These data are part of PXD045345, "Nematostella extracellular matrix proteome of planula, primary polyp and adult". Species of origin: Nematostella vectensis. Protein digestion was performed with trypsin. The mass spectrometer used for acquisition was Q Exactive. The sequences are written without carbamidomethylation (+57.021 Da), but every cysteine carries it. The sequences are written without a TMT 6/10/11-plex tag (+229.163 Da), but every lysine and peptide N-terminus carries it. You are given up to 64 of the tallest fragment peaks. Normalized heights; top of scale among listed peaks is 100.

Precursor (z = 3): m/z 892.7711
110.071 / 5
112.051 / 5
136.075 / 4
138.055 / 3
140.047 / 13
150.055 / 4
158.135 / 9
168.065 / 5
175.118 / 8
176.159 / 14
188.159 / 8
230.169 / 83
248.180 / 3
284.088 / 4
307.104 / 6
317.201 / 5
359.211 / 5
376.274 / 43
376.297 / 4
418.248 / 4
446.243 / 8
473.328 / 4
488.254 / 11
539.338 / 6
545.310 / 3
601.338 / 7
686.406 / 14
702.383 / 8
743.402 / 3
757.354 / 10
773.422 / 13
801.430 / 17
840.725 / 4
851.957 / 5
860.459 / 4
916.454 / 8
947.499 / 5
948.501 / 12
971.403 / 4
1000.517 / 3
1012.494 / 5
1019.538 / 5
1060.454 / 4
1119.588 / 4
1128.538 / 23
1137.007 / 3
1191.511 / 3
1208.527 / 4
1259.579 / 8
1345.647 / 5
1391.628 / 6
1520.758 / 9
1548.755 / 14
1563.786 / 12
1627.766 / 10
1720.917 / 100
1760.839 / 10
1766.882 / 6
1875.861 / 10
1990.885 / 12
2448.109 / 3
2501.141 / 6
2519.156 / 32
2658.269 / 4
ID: SEVN[-17.0265]DESSMKPDDDFYK
Est. probability: 70%
Other candidates: other (30%)
Ion assignments:
376.274	y(1)
539.338	y(2)
686.406	y(3)
801.430	y(4)
916.454	y(5)
1128.538	y(7)
743.402	y(8)++
317.201	b(1)
446.243	b(2)
545.310	b(3)
757.354	b(5)
1060.454	b(8)
1191.511	b(9)
1548.755	b(10)
1760.839	b(12)
1875.861	b(13)
1990.885	b(14)
418.248	a(2)
1520.758	a(10)
136.075	imm Y
230.169	intact tag